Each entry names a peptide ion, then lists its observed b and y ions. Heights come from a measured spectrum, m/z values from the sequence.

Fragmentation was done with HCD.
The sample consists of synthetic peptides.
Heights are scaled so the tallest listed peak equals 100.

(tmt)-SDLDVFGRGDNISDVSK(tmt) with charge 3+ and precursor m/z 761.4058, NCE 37
762.404  100 "y12++"
660.340  81 "b4+"
562.376  64 "y3+"
860.921  62 "b14++"
646.328  60 "b10++"
811.939  59 "y13++"
432.229  52 "b2+"
463.308  40 "y2+"
764.435  37 "y5+"
759.409  30 "b5+"
376.276  29 "y1+"
925.994  20 "y15++"
991.562  19 "y7+"
677.403  17 "y4+"
703.349  14 "b11++"
560.303  13 "b8++"
963.498  13 "b7+"
906.477  12 "b6+"
317.202  11 "b1+"
545.313  9 "b3+"
877.519  7 "y6+"
803.407  6 "b13++"
1163.611  6 "y9+"
759.891  5 "b12++"
688.870  4 "y11++"
953.971  4 "b16++"
983.508  4 "y16++"
910.455  3 "b15++"
588.814  2 "b9++"
1291.648  2 "b10+"

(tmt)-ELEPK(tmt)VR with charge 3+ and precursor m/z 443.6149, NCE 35
364.753  100 "y4++"
175.119  95 "y1+"
528.329  86 "b5++"
601.339  70 "b3+"
472.297  46 "b2+"
577.863  41 "b6++"
359.213  32 "b1+"
485.816  30 "y6++"
728.498  12 "y4+"
429.274  7 "y5++"
970.625  6 "y6+"
274.187  4 "y2+"
857.541  3 "y5+"

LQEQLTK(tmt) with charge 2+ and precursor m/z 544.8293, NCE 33
477.323  100 "y2+"
847.509  84 "y5+"
376.276  67 "y1+"
590.407  59 "y3+"
242.150  57 "b2+"
718.466  36 "y4+"
371.193  10 "b3+"

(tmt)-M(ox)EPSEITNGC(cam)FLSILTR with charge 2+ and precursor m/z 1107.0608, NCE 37
1066.571  100 "y9+"
175.119  82 "y1+"
1707.873  78 "y15+"
1281.662  38 "y11+"
1394.746  31 "y12+"
1180.614  27 "y10+"
377.206  19 "b1+"
506.248  18 "b2+"
589.367  18 "y5+"
389.251  16 "y3+"
819.376  15 "b5+"
849.519  15 "y7+"
1523.789  15 "y13+"
276.167  13 "y2+"
502.335  13 "y4+"
702.451  12 "y6+"
932.460  12 "b6+"
1610.821  11 "y14+"
1836.916  11 "y16+"
1009.550  9 "y8+"
1033.507  5 "b7+"
603.301  3 "b3+"
854.440  3 "y15++"
1147.550  3 "b8+"

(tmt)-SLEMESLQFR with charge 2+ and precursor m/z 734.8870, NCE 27
175.119  100 "y1+"
650.362  96 "y5+"
819.412  96 "b5+"
559.329  82 "b3+"
317.202  80 "b1+"
430.286  50 "b2+"
910.445  46 "y7+"
906.444  41 "b6+"
1147.587  41 "b8+"
690.369  35 "b4+"
1019.528  31 "b7+"
1152.572  30 "y9+"
1039.488  29 "y8+"
322.187  20 "y2+"
1294.655  15 "b9+"
779.405  14 "y6+"
450.246  11 "y3+"
563.330  8 "y4+"

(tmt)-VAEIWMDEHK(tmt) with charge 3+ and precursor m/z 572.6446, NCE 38
642.402  100 "b4+"
376.276  99 "y1+"
529.318  95 "b3+"
257.171  77 "y2++"
513.335  50 "y2+"
757.404  30 "y4+"
828.482  22 "b5+"
379.206  17 "y4++"
329.239  16 "b1+"
400.276  15 "b2+"
1074.549  15 "b7+"
321.692  13 "y3++"
444.726  13 "y5++"
888.445  13 "y5+"
537.766  6 "y6++"
1203.592  4 "b8+"
959.522  3 "b6+"
594.308  2 "y7++"
670.829  1 "b9++"
694.348  1 "y9++"

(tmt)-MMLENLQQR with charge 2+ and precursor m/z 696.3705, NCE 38
175.119  100 "y1+"
361.211  82 "b1+"
848.421  82 "b5+"
492.251  80 "b2+"
734.378  65 "b4+"
605.335  52 "b3+"
658.363  46 "y5+"
1031.530  37 "y8+"
900.490  22 "y7+"
787.406  21 "y6+"
303.178  19 "y2+"
961.505  18 "b6+"
431.236  17 "y3+"
544.320  13 "y4+"
1217.622  12 "b8+"
1089.563  7 "b7+"

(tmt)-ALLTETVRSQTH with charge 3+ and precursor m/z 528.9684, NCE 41
156.077  100 "y1+"
414.291  65 "b2+"
527.375  41 "b3+"
301.207  35 "b1+"
628.423  20 "b4+"
757.466  18 "b5+"
664.890  15 "b10++"
557.345  13 "b8++"
858.513  12 "b6+"
257.124  11 "y2+"
828.432  10 "y7+"
1058.522  10 "y9+"
957.475  9 "y8+"
1171.607  7 "y10+"
472.215  6 "y4+"
727.385  5 "y6+"
600.861  4 "b9++"
628.316  4 "y5+"
414.720  2 "y7++"
529.765  2 "y9++"
715.414  2 "b11++"

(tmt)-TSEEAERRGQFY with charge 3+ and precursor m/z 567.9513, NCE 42
547.292  100 "b3+"
676.335  76 "b4+"
418.250  44 "b2+"
623.323  39 "b9++"
182.081  37 "y1+"
413.720  24 "y6++"
747.372  24 "b5+"
513.759  22 "y8++"
876.415  22 "b6+"
329.150  20 "y2+"
331.218  17 "b1+"
670.331  17 "y5+"
578.281  15 "y9++"
686.318  11 "y11++"
516.762  4 "b7++"
826.432  4 "y6+"